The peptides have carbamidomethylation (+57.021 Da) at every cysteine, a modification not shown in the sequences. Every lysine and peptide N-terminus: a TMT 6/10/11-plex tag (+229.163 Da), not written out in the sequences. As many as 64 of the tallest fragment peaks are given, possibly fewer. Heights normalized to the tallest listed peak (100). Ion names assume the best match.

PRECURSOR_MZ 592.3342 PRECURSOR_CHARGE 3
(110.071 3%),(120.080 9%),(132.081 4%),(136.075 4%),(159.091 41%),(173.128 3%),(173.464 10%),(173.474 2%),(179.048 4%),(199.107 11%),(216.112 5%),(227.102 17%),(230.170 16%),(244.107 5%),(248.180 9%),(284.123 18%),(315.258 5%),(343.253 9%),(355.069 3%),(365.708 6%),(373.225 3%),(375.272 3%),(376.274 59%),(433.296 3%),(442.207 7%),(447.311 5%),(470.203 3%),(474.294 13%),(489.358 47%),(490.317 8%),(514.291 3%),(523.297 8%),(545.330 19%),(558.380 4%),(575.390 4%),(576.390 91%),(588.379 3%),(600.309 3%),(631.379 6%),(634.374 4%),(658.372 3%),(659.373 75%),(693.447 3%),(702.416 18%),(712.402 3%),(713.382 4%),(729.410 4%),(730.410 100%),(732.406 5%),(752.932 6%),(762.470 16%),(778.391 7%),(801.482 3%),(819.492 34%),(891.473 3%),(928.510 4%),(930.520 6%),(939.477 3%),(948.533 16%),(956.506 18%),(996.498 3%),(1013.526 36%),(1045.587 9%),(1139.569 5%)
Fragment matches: 730.410 [b5]; 576.390 [y3]; 659.373 [b4]; 376.274 [y1]; 489.358 [y2]; 159.091 [immonium W]; 1013.526 [b8]; 819.492 [y5]; 545.330 [b3]; 284.123 [int. PEG]; 702.416 [a5]; 956.506 [b7]; 227.102 [int. PE]; 762.470 [y4]; 230.170 [intact tag]; 948.533 [y6]; 474.294 [b2]; 199.107 [int. PE-CO]; 343.253 [b1]; 1045.587 [y7]; 523.297 [y7²⁺]; 930.520 [y6-H2O]; 631.379 [a4]; 216.112 [int. GW-CO]; 244.107 [int. GW]; 315.258 [a1]; 713.382 [b5-NH3]; 928.510 [a7]; 558.380 [y3-H2O]; 996.498 [b8-NH3]; 470.203 [int. PEGW]; 712.402 [b5-H2O]; 373.225 [y4-NH3²⁺]; 514.291 [y7-H2O²⁺]; 939.477 [b7-NH3]; 801.482 [y5-H2O]
First choice: IMANAPEGWSLK
Probability correct: 0.99
PTMs: only the fixed ones
Elemental formula: C75[13C]8H133N17[15N]2O21S
Calculated mass: 1773.9853 Da
Precursor error: -2.6 ppm
Matched intensity: 85%
Bond coverage: 11 of 11
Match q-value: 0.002
From protein: 2,3-bisphosphoglycerate-independent phosphoglycerate mutase (CTHT_0016420, G0S293)
Location: 474-485
Species: Chaetomium thermophilum
Termini: one end was not made by the enzyme
Residues the ladder does not order: none

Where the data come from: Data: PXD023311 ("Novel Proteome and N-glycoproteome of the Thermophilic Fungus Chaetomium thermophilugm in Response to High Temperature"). Taxon: Thermochaetoides thermophila. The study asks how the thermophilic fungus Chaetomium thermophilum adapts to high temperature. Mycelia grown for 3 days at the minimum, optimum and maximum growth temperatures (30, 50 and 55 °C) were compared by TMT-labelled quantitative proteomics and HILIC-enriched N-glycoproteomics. The sample: strain: CGMCC 3.17990; material: mycelium; medium: CCM medium; time: 3 days growth; temperature: 30, 50 and 55 °C mixed in one TMT set; fraction: 17. Proteins were subjected to digestion with trypsin. The instrument in this experiment was Q Exactive Plus; ions were fragmented by HCD.